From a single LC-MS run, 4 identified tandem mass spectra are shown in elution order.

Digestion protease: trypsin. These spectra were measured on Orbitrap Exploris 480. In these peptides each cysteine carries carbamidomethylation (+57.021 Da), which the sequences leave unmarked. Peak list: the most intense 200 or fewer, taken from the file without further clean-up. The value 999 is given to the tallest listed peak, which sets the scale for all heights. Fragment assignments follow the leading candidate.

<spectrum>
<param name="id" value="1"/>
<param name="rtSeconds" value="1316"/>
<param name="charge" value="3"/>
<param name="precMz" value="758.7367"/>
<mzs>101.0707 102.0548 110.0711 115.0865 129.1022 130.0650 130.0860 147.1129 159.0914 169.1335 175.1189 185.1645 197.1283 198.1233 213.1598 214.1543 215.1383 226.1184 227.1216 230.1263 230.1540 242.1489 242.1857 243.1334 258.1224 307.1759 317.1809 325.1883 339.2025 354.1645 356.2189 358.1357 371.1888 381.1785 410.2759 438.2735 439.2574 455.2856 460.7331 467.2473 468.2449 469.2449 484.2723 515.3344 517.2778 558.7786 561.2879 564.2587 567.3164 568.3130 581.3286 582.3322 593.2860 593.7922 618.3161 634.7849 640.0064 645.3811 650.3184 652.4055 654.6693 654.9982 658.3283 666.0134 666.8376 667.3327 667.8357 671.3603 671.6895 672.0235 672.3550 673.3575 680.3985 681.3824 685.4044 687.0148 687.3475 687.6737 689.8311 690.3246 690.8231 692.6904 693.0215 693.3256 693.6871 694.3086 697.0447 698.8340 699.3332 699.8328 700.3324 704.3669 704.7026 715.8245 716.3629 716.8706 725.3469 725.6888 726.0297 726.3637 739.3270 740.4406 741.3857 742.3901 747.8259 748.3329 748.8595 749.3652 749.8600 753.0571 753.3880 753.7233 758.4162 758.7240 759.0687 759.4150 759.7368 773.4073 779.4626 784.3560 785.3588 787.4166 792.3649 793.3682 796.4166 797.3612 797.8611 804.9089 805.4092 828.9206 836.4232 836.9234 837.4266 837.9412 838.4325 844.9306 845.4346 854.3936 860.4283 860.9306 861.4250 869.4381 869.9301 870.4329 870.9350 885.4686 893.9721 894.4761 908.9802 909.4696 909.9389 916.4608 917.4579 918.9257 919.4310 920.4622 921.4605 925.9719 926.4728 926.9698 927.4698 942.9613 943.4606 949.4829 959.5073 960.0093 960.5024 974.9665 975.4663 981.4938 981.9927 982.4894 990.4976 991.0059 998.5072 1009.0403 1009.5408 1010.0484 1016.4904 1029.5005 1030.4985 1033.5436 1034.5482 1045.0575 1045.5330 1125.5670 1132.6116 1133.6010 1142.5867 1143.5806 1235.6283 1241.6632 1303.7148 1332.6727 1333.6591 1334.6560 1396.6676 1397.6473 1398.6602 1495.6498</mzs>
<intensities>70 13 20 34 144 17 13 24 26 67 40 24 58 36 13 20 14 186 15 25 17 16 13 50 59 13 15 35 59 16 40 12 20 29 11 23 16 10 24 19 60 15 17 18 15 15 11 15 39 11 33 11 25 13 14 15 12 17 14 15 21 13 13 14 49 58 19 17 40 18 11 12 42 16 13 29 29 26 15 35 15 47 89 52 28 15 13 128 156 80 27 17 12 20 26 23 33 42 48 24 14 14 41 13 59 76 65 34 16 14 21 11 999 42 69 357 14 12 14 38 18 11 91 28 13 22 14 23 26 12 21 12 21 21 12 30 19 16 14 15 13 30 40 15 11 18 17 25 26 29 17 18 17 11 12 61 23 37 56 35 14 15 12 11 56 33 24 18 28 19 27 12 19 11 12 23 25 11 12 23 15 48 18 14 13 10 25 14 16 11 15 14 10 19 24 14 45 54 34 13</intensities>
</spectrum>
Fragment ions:
* 175.1189 = y1
* 564.2587 = y4
* 792.3649 = y6
* 920.4622 = y7
* 460.7331 = y7^2
* 1033.5436 = y8
* 517.2778 = y8^2
* 1132.6116 = y9
* 844.9306 = y14^2
* 908.9802 = y15^2
* 959.5073 = y16^2
* 640.0064 = y16^3
* 1009.0403 = y17^2
* 258.1224 = b2
* 1029.5005 = b9
* 1142.5867 = b10
* 1241.6632 = b11
* 836.4232 = y14-NH3^2
* 1125.5670 = b10-NH3
* 230.1263 = a2
* 753.0571 = p-NH3^3
* 101.0707 = imm. Q
* 102.0548 = imm. E
* 159.0914 = imm. W
* 753.3880 = p-NH3^3+i
* 753.7233 = p-NH3^3+2i
* 793.3682 = y6+i
* 836.9234 = y14-NH3^2+i
* 837.4266 = y14-NH3^2+2i
* 845.4346 = y14^2+i
* 921.4605 = y7+i
* 960.0093 = y16^2+i
* 960.5024 = y16^2+2i
* 1009.5408 = y17^2+i
* 1010.0484 = y17^2+2i
* 1030.4985 = b9+i
* 1034.5482 = y8+i
* 1143.5806 = b10+i
Assignment: WAVTKQEEGIVLKVECTQR
Certainty: confident
PTMs: only the fixed ones | Calculated mass: 2273.1838 Da

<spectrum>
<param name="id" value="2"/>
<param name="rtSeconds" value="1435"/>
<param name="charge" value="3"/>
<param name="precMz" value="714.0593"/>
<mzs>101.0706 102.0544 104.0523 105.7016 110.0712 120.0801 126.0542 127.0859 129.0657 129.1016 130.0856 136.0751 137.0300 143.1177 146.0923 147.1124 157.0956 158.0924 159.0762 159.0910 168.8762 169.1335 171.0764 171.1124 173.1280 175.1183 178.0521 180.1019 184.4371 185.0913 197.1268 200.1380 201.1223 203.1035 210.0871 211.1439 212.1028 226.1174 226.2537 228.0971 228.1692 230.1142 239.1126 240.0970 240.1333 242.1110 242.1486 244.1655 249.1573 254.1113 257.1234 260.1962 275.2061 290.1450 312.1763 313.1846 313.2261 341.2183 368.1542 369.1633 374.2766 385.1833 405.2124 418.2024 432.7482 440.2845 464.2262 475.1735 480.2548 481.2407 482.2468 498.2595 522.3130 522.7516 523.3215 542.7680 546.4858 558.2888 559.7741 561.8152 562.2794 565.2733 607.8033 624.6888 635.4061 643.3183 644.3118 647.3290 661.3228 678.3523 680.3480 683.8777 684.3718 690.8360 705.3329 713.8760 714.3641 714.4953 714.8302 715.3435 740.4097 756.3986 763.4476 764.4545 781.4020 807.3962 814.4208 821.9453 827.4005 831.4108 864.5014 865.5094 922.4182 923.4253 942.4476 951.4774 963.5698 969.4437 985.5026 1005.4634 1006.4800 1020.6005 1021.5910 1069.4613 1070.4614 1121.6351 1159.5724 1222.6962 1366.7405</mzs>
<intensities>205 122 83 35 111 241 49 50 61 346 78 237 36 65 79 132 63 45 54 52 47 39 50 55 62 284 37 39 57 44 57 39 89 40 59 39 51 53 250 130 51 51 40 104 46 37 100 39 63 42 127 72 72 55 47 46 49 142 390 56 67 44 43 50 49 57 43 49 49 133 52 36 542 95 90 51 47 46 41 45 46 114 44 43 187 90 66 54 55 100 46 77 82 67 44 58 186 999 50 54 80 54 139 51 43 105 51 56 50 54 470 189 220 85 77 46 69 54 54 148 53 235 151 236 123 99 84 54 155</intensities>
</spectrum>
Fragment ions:
* 175.1183 = y1
* 312.1763 = y2
* 522.3130 = y4
* 635.4061 = y5
* 763.4476 = y6
* 864.5014 = y7
* 432.7482 = y7^2
* 963.5698 = y8
* 1020.6005 = y9
* 1121.6351 = y10
* 1222.6962 = y11
* 1366.7405 = y13
* 683.8777 = y13^2
* 740.4097 = y14^2
* 821.9453 = y15^2
* 257.1234 = b2
* 385.1833 = b3
* 498.2595 = b4
* 661.3228 = b5
* 158.0924 = y1-NH3
* 239.1126 = b2-H2O
* 240.0970 = b2-NH3
* 368.1542 = b3-NH3
* 480.2548 = b4-H2O
* 481.2407 = b4-NH3
* 643.3183 = b5-H2O
* 644.3118 = b5-NH3
* 756.3986 = b6-H2O
* 814.4208 = b7-NH3
* 1159.5724 = b11-H2O
* 101.0706 = a1
* 129.1016 = GV-CO internal
* 143.1177 = IG-CO internal
* 157.0956 = GV internal
* 159.0762 = TG internal
* 171.1124 = IG internal
* 173.1280 = VT-CO internal
* 185.0913 = TT-H2O internal
* 201.1223 = VT internal
* 203.1035 = TT internal
* 211.1439 = LP internal
* 212.1028 = TQ-H2O internal
* 230.1142 = TQ internal
* 242.1486 = QL internal
* 405.2124 = QLY internal
* 110.0712 = imm. H
* 136.0751 = imm. Y
* 482.2468 = b4-NH3+i
* 523.3215 = y4+i
* 764.4545 = y6+i
* 865.5094 = y7+i
Assignment: QQQLYIGSTTGVTQLPLHR
Certainty: fairly confident
PTMs: none | Calculated mass: 2139.1437 Da

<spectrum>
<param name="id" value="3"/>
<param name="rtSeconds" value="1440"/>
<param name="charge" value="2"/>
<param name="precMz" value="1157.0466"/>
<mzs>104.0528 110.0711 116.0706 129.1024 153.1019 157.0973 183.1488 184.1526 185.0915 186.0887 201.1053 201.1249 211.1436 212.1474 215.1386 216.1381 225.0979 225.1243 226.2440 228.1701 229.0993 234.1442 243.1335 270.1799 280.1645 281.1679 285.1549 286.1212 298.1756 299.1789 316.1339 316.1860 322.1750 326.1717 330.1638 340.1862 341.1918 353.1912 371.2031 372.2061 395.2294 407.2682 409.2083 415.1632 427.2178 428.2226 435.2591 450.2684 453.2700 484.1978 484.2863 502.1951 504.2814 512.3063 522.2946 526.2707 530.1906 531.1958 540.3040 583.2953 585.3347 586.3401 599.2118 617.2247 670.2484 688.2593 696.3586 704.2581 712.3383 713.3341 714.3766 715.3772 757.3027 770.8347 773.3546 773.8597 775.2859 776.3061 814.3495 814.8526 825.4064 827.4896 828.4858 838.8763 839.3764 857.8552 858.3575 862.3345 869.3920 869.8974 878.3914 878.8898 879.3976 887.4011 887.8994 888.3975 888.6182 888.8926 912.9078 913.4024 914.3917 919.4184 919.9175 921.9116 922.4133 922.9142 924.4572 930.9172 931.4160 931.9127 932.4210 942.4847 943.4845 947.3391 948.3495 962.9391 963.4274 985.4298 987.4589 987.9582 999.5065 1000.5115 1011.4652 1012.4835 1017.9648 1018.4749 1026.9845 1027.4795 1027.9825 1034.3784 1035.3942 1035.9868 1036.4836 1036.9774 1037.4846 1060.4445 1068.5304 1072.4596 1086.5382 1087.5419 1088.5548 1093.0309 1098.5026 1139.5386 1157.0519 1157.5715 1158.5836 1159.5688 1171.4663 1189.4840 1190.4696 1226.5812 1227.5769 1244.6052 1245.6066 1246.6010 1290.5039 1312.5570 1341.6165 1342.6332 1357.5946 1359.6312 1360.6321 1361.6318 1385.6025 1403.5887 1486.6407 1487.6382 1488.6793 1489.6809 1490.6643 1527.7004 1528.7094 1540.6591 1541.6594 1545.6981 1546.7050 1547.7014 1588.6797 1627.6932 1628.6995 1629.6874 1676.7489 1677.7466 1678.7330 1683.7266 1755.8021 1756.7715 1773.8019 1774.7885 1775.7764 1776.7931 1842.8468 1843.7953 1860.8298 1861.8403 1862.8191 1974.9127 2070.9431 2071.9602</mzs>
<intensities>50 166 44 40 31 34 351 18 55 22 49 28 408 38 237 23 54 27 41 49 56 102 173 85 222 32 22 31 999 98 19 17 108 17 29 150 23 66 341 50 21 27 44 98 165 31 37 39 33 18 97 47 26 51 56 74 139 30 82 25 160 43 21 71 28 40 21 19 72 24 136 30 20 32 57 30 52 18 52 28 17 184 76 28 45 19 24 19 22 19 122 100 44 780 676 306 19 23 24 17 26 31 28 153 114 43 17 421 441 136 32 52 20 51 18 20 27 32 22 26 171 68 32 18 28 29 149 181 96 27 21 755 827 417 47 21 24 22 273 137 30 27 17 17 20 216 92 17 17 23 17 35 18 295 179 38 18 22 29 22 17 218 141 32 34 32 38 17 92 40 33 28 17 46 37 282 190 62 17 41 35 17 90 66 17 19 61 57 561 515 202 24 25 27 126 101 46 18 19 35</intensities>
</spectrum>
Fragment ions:
* 234.1442 = y2
* 371.2031 = y3
* 484.2863 = y4
* 585.3347 = y5
* 714.3766 = y6
* 942.4847 = y8
* 999.5065 = y9
* 1086.5382 = y10
* 1244.6052 = y12
* 1359.6312 = y13
* 1488.6793 = y14
* 1545.6981 = y15
* 773.3546 = y15^2
* 1676.7489 = y16
* 838.8763 = y16^2
* 1773.8019 = y17
* 887.4011 = y17^2
* 1860.8298 = y18
* 930.9172 = y18^2
* 987.4589 = y19^2
* 2070.9431 = y20
* 1035.9868 = y20^2
* 243.1335 = b2
* 340.1862 = b3
* 453.2700 = b4
* 540.3040 = b5
* 1486.6407 = b15
* 129.1024 = y1-H2O
* 353.1912 = y3-H2O
* 696.3586 = y6-H2O
* 1068.5304 = y10-H2O
* 1341.6165 = y13-H2O
* 1527.7004 = y15-H2O
* 1756.7715 = y17-NH3
* 878.3914 = y17-H2O^2
* 1843.7953 = y18-NH3
* 921.9116 = y18-H2O^2
* 1026.9845 = y20-H2O^2
* 225.1243 = b2-H2O
* 322.1750 = b3-H2O
* 435.2591 = b4-H2O
* 522.2946 = b5-H2O
* 215.1386 = a2
* 512.3063 = a5
* 1157.0519 = p^2
* 157.0973 = SP-CO internal
* 183.1488 = IP-CO internal
* 185.0915 = SP internal
* 201.1053 = PM-CO internal
* 201.1249 = LS internal
* 211.1436 = IP internal
* 225.0979 = HS internal
* 229.0993 = PM internal
* 280.1645 = PLS-H2O internal
* 286.1212 = PMG internal
* 298.1756 = PLS internal
* 316.1339 = SPM internal
* 395.2294 = PLSP internal
* 415.1632 = PMGE internal
* 526.2707 = PLSPM internal
* 530.1906 = PMGED internal
* 617.2247 = PMGEDS internal
* 104.0528 = imm. M
* 110.0711 = imm. H
* 184.1526 = IP-CO internal+i
* 212.1474 = IP internal+i
* 281.1679 = PLS-H2O internal+i
* 299.1789 = PLS internal+i
* 341.1918 = b3+i
* 372.2061 = y3+i
* 531.1958 = PMGED internal+i
* 586.3401 = y5+i
* 715.3772 = y6+i
* 773.8597 = y15^2+i
* 839.3764 = y16^2+i
* 878.8898 = y17-H2O^2+i
* 879.3976 = y17-H2O^2+2i
* 887.8994 = y17^2+i
* 888.3975 = y17^2+2i
* 888.8926 = y17^2+3i
* 922.4133 = y18-H2O^2+i
* 922.9142 = y18-H2O^2+2i
* 931.4160 = y18^2+i
* 931.9127 = y18^2+2i
* 932.4210 = y18^2+3i
* 943.4845 = y8+i
* 987.9582 = y19^2+i
* 1000.5115 = y9+i
* 1027.4795 = y20-H2O^2+i
* 1027.9825 = y20-H2O^2+2i
* 1036.4836 = y20^2+i
* 1036.9774 = y20^2+2i
* 1037.4846 = y20^2+3i
* 1087.5419 = y10+i
* 1088.5548 = y10+2i
* 1245.6066 = y12+i
* 1246.6010 = y12+2i
* 1360.6321 = y13+i
* 1361.6318 = y13+2i
* 1487.6382 = b15+i
* 1489.6809 = y14+i
* 1528.7094 = y15-H2O+i
* 1546.7050 = y15+i
* 1547.7014 = y15+2i
* 1677.7466 = y16+i
* 1861.8403 = y18+i
* 2071.9602 = y20+i
Assignment: EIPLSPMGEDSASGDIETLHSK
Certainty: confident
PTMs: none | Calculated mass: 2312.0842 Da

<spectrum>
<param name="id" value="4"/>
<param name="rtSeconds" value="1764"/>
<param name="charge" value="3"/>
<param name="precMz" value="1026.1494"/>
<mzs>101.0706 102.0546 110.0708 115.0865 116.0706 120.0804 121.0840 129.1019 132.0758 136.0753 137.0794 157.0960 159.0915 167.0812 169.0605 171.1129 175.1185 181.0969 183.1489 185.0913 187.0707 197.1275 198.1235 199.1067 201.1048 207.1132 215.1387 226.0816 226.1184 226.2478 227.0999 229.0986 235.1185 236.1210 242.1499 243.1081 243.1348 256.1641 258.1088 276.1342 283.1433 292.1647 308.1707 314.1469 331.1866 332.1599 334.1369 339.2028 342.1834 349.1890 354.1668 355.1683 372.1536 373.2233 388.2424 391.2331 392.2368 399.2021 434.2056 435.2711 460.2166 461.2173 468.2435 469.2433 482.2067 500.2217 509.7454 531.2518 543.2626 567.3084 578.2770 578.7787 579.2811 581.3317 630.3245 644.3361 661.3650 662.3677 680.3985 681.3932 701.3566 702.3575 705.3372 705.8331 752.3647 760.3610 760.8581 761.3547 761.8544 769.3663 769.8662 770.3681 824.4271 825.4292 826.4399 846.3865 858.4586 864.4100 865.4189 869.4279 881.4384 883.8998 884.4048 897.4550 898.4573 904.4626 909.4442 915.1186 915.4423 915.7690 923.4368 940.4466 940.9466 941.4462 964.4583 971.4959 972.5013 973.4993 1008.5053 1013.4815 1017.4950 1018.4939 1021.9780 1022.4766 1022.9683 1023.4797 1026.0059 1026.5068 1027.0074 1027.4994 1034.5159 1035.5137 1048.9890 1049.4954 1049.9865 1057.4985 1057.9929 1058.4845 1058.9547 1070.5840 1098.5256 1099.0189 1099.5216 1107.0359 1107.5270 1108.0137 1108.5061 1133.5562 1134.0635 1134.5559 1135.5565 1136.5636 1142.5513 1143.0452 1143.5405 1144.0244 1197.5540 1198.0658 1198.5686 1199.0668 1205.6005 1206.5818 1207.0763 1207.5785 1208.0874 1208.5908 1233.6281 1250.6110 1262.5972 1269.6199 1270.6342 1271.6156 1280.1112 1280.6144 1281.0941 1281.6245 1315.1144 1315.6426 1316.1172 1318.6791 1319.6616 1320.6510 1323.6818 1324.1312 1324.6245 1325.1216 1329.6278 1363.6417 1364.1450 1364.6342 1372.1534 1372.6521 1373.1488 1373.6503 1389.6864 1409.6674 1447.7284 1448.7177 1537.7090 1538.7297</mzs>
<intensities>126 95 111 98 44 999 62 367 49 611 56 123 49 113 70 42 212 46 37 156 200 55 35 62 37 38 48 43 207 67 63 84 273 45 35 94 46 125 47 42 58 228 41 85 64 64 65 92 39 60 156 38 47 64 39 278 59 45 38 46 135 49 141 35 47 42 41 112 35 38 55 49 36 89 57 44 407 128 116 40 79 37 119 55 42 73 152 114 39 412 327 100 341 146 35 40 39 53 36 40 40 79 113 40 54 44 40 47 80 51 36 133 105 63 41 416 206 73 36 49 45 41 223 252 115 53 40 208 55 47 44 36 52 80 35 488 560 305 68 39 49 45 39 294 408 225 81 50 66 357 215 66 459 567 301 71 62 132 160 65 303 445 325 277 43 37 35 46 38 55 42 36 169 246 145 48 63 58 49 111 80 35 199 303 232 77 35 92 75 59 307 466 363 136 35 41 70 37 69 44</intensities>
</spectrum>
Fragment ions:
* 175.1185 = y1
* 388.2424 = y3
* 881.4384 = y7
* 509.7454 = y8^2
* 1409.6674 = y11
* 705.3372 = y11^2
* 1537.7090 = y12
* 769.3663 = y12^2
* 883.8998 = y14^2
* 940.4466 = y15^2
* 1021.9780 = y16^2
* 1057.4985 = y17^2
* 1107.0359 = y18^2
* 1142.5513 = y19^2
* 1206.5818 = y20^2
* 1280.1112 = y21^2
* 1372.1534 = y23^2
* 187.0707 = b2
* 334.1369 = b3
* 1197.5540 = b11
* 1098.5256 = b19^2
* 864.4100 = y7-NH3
* 760.3610 = y12-H2O^2
* 760.8581 = y12-NH3^2
* 1013.4815 = y16-NH3^2
* 1048.9890 = y17-NH3^2
* 1133.5562 = y19-H2O^2
* 1198.0658 = y20-NH3^2
* 1271.6156 = y21-NH3^2
* 1315.1144 = y22-NH3^2
* 1363.6417 = y23-NH3^2
* 169.0605 = b2-H2O
* 500.2217 = b5-H2O
* 846.3865 = b8-H2O
* 102.0546 = a1
* 1538.7297 = p^2
* 157.0960 = PS-CO internal
* 167.0812 = PS-H2O internal
* 171.1129 = AV internal
* 185.0913 = PS internal
* 198.1235 = QP-CO internal
* 226.1184 = QP internal
* 242.1499 = AVA internal
* 276.1342 = FQ internal
* 314.1469 = FPS-H2O internal
* 332.1599 = FPS internal
* 434.2056 = SFQA internal
* 460.2166 = PSFQ internal
* 531.2518 = PSFQA internal
* 630.3245 = PSFQAV internal
* 101.0706 = imm. Q
* 110.0708 = imm. H
* 120.0804 = imm. F
* 136.0753 = imm. Y
* 121.0840 = imm. F+i
* 137.0794 = imm. Y+i
* 461.2173 = PSFQ internal+i
* 705.8331 = y11^2+i
* 761.3547 = y12-NH3^2+i
* 761.8544 = y12-NH3^2+2i
* 769.8662 = y12^2+i
* 770.3681 = y12^2+2i
* 865.4189 = y7-NH3+i
* 884.4048 = y14^2+i
* 940.9466 = y15^2+i
* 941.4462 = y15^2+2i
* 1022.4766 = y16^2+i
* 1049.4954 = y17-NH3^2+i
* 1057.9929 = y17^2+i
* 1099.0189 = b19^2+i
* 1099.5216 = b19^2+2i
* 1134.0635 = y19-H2O^2+i
* 1143.0452 = y19^2+i
* 1143.5405 = y19^2+2i
* 1198.5686 = y20-NH3^2+i
* 1199.0668 = y20-NH3^2+2i
* 1207.0763 = y20^2+i
* 1207.5785 = y20^2+2i
* 1208.0874 = y20^2+3i
* 1280.6144 = y21^2+i
* 1364.1450 = y23-NH3^2+i
* 1372.6521 = y23^2+i
* 1373.1488 = y23^2+2i
* 1373.6503 = y23^2+3i
Assignment: EGFPSFQAVAYLNDQPFFHYNSEGRR
Certainty: confident
PTMs: none | Calculated mass: 3075.4264 Da